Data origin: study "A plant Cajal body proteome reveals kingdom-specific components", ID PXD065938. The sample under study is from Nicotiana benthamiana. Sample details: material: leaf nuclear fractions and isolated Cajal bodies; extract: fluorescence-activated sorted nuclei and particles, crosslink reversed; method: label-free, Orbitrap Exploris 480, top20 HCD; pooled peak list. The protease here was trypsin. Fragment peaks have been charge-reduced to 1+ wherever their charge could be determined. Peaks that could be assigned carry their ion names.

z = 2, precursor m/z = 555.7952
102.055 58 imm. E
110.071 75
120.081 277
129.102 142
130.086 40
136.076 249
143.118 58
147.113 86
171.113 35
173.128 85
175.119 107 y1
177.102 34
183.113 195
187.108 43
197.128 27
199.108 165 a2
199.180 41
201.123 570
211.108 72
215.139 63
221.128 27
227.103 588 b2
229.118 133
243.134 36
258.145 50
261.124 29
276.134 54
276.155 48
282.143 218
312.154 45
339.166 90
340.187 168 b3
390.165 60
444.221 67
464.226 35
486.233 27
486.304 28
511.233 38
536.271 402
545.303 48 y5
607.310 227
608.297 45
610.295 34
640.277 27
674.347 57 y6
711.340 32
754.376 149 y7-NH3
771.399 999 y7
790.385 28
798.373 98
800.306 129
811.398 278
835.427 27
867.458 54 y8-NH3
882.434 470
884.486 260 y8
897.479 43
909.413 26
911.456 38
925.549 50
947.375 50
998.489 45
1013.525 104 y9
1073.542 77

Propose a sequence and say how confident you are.
PELPEVEAAR
Probability correct: 99%

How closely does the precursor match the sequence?
Taking 555.7931 as the calculated m/z, the error equals +3.7 ppm.